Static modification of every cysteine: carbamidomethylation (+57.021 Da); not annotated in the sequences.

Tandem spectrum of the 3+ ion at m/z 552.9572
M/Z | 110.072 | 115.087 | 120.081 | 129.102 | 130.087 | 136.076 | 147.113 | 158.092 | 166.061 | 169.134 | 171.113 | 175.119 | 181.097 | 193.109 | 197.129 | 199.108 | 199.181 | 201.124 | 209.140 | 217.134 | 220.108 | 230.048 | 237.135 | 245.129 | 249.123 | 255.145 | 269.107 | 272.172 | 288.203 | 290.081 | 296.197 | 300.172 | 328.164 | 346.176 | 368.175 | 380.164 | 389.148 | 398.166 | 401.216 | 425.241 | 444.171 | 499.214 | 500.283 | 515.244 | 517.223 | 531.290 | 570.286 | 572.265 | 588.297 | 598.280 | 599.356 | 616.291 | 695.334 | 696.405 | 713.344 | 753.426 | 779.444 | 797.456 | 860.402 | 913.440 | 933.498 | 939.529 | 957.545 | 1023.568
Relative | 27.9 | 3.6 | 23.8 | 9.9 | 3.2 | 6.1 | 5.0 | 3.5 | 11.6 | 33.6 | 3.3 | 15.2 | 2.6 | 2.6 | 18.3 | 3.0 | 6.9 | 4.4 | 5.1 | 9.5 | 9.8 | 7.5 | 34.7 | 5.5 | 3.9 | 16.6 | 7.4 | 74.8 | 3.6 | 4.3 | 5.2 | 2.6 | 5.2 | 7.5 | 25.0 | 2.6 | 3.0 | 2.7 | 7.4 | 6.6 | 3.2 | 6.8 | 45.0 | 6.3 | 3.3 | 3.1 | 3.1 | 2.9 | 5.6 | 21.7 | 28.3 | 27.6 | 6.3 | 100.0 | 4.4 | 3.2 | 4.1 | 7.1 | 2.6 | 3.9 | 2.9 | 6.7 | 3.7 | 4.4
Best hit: VHMFTPFTPVVEPR - confident, 99%
Modifications: none | Monoisotopic mass: 1655.8494 Da | Error: +0.2 ppm | Cleavages seen: 12 of 13 | Neutral mass: 1655.850 Da | Residues whose order the peaks leave open: V1-H2
Assignments: 175.119 [y1], 272.172 [y2], 401.216 [y3], 500.283 [y4], 599.356 [y5], 696.405 [y6], 797.456 [y7], 237.135 [b2], 368.175 [b3], 515.244 [b4], 616.291 [b5], 713.344 [b6], 158.092 [y1-NH3], 255.145 [y2-NH3], 779.444 [y7-H2O], 1023.568 [y9-H2O], 249.123 [b4-H2O++], 598.280 [b5-H2O], 695.334 [b6-H2O], 570.286 [b10-H2O++], 209.140 [a2], 588.297 [a5], 169.134 [internal-PV-CO], 171.113 [internal-TP-CO], 181.097 [internal-TP-H2O], 197.129 [internal-PV], 199.108 [internal-TP], 217.134 [internal-PF-CO], 245.129 [internal-PF], 269.107 [internal-HM], 296.197 [internal-PVV], 328.164 [internal-FTP-H2O], 346.176 [internal-FTP], 380.164 [internal-MFT], 425.241 [internal-PVVE], 517.223 [internal-HMFT], 110.072 [imm(H)], 120.081 [imm(F)]

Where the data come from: The study covers Spodoptera frugiperda and Trichoplusia ni. Recorded for this sample: strain: Sf21; material: cells; extract: tryptic peptides, high pH reversed-phase prefractionated; method: MaxQuant Andromeda peak list, HCD FTMS. For digestion, trypsin was used. Fragments with a clear isotope pattern were recalculated as singly charged ions.